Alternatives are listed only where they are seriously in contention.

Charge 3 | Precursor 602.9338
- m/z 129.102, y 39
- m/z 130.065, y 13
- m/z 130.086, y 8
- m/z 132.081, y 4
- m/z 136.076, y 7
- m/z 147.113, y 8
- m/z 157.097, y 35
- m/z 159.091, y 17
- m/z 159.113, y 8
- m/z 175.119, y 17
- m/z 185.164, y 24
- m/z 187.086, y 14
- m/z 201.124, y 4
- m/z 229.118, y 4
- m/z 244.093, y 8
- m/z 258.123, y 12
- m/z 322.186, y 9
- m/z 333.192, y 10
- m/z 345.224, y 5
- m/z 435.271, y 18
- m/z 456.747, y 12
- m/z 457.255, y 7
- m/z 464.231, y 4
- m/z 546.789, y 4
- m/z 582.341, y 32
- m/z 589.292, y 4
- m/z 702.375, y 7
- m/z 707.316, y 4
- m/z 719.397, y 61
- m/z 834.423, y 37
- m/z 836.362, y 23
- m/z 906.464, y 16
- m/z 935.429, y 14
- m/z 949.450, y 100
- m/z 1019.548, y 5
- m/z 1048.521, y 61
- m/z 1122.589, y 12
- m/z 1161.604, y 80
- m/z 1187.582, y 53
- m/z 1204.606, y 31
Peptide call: AWQDWGQVENEMWK
Match confidence: probable, 90%
Mods: none
Molecular formula: C82H111N21O24S
Monoisotopic mass: 1805.7832 Da
Error: -2.0 ppm
Explained intensity: 17%
Precursor neutral mass: 1805.780 Da
Residues whose order the peaks leave open: A1-W2, Q3-Q7, N10-E11
Ion assignments:
mz,ion
129.102,y1-H2O
130.086,y1-NH3
147.113,y1
159.091,imm(W)
258.123,b2
333.192,y2
464.231,y3
707.316,y5
836.362,y6
935.429,y7

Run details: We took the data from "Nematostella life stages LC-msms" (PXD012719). The origin of the sample is Nematostella vectensis. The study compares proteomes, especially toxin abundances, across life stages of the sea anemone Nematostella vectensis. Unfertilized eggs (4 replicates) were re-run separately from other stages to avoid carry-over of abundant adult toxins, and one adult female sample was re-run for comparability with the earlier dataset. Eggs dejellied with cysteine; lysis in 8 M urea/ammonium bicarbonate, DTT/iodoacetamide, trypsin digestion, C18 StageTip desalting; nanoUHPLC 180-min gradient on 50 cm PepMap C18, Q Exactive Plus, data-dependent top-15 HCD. Peptides were generated by digestion with trypsin. Multiply charged fragments may be listed at their singly charged m/z, since the data were charge-deconvoluted.